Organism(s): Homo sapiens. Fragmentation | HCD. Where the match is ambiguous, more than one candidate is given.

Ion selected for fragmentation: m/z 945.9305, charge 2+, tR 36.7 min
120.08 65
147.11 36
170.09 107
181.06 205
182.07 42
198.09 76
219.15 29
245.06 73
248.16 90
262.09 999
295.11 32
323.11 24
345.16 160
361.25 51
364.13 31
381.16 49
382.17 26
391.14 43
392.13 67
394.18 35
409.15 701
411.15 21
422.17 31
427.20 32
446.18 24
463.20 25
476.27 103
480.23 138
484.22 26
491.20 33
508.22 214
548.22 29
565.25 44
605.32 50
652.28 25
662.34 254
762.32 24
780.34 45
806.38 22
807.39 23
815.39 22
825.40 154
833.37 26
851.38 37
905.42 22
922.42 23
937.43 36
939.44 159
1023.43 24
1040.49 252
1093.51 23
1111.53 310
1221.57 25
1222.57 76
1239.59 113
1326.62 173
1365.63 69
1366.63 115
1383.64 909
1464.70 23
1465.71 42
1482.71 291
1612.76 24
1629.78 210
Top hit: NM[Oxidation]FVGSQATNYGEDLTK, confident, 99%
PTMs: oxidation on M2
Formula: C80H123N21O30S
Calculated monoisotopic mass: 1889.8465 Da
Precursor mass error: -0.1 ppm
Share of listed intensity explained: 88%
Backbone bonds with an ion: 15 of 16
Protein's organism: Homo sapiens
Precursor neutral mass: 1889.846 Da
Fragment assignments: b2 (262.09), y13 (1383.64), b3 (409.15), y10 (1111.53), y14 (1482.71), y6 (662.34), y9 (1040.49), b4 (508.22), y15 (1629.78), y12 (1326.62), b3-CH4SO (345.16), y8 (939.44), y7 (825.40), a4 (480.23), y11 (1239.59), y4 (476.27), y2 (248.16), y11-NH3 (1222.57), b2-CH4SO (198.09), b2-NH3 (245.06), y13-H2O (1365.63), b3-NH3 (392.13), immonium F (120.08), y3 (361.25), y5 (605.32), a3 (381.16), b7 (780.34), b5 (565.25), b3-H2O (391.14), b8 (851.38), precursor-NH3^2+ (937.43), y1 (147.11), M[Oxidation]FV internal (394.18), b4-NH3 (491.20), M[Oxidation]F internal (295.11), b5-NH3 (548.22), b8-H2O (833.37), b6 (652.28), y11-H2O (1221.57), y15-NH3 (1612.76), b7-H2O (762.32), y14-H2O (1464.70), y8-NH3 (922.42), y7-H2O (807.39), y15^2+ (815.39), y15-H2O^2+ (806.38)